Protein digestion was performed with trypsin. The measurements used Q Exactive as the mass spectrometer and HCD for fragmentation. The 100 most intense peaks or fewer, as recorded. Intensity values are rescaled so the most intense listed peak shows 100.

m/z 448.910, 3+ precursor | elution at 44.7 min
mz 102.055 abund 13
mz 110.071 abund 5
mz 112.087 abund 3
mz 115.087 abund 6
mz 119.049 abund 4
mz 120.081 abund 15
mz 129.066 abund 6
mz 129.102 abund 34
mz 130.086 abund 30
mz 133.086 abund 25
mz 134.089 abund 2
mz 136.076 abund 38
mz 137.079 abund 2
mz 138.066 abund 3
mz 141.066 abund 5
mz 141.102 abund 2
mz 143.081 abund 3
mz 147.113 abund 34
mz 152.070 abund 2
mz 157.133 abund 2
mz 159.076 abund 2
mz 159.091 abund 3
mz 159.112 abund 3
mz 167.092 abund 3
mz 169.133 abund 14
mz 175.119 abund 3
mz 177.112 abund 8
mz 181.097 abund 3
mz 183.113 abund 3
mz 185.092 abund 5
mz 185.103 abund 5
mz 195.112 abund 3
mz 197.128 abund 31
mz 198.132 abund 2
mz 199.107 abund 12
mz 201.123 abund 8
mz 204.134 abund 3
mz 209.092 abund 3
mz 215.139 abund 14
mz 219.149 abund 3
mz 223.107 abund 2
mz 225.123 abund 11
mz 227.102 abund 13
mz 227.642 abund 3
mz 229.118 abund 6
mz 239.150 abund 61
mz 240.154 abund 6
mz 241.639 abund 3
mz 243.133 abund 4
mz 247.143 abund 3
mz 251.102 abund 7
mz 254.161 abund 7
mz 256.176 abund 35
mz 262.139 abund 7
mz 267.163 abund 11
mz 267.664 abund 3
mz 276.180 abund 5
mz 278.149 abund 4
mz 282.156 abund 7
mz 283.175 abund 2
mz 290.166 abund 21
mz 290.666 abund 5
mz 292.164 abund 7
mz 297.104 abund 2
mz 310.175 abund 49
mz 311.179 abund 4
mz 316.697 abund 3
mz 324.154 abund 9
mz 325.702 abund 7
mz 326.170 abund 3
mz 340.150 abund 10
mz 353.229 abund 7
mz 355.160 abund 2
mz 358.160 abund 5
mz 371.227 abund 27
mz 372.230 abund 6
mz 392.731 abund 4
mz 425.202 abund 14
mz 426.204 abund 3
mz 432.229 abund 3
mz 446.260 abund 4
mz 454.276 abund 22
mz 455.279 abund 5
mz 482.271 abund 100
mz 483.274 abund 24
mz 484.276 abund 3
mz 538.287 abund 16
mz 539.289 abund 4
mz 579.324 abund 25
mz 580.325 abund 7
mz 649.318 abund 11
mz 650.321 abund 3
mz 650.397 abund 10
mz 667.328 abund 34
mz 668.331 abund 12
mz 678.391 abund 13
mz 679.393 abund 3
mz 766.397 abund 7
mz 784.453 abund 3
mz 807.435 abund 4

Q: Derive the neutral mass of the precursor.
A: By the relation M = (m/z − 1.00728) × 3, M is 1343.708 Da.

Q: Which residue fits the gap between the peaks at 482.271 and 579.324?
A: The two peaks differ by 97.053; this matches proline (P), residue mass 97.053.

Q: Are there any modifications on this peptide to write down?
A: No, there is none to report.

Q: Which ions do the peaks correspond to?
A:
- y(1) +K, 147.11
- y(2) +Y, 310.18
- y(3) +D, 425.20
- y(4) +L, 538.29
- y(5) +E, 667.33
- y(6) +V, 766.40
- y(7)^2 +P, 432.23
- b(2) +VR, 256.18
- b(3) +P, 353.23
- b(4) +E, 482.27
- b(4)^2, 241.64
- b(5) +P, 579.32
- b(5)^2, 290.17
- b(6) +V, 678.39
- b(7) +E, 807.44
- y(1)-18, 129.10
- y(1)-17, 130.09
- y(2)-18, 292.16
- y(5)-18, 649.32
- b(2)-17, 239.15
- b(2)-17^2, 120.08
- a(4), 454.28
- a(6), 650.40
- internal-PV-28, 169.13
- internal-PV, 197.13
- internal-PE-28, 199.11
- internal-VE-28, 201.12
- internal-PE-18, 209.09
- internal-EL-28, 215.14
- internal-EL-18, 225.12
- internal-PE, 227.10
- internal-VE, 229.12
- internal-EL, 243.13
- internal-RP, 254.16
- internal-PEP, 324.15
- internal-EPV, 326.17
- internal-ELD-18, 340.15
- internal-ELD, 358.16
- imm. E, 102.06
- imm. R-17, 112.09
- imm. Y, 136.08
- imm. Y iso1, 137.08
- internal-PV iso1, 198.13
- b(2)-17 iso1, 240.15
- b(5)^2 iso1, 290.67
- y(2) iso1, 311.18
- y(3) iso1, 426.20
- a(4) iso1, 455.28
- b(4) iso1, 483.27
- b(4) iso2, 484.28
- y(4) iso1, 539.29
- b(5) iso1, 580.33
- y(5)-18 iso1, 650.32
- y(5) iso1, 668.33
- b(6) iso1, 679.39

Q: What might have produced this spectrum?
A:
1) VRPEPVELDYK	99%

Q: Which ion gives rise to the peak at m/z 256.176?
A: m/z 256.176 = b(2); the first 2 residues (VR), charge 1+.

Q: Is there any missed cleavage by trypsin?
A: Count: 0.

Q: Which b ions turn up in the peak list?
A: b2, b3, b4, b5, b6 and b7.

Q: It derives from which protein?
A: proteasome endopeptidase complex (Bma-pbs-2, A0A1P6BL19), residues 237 to 247.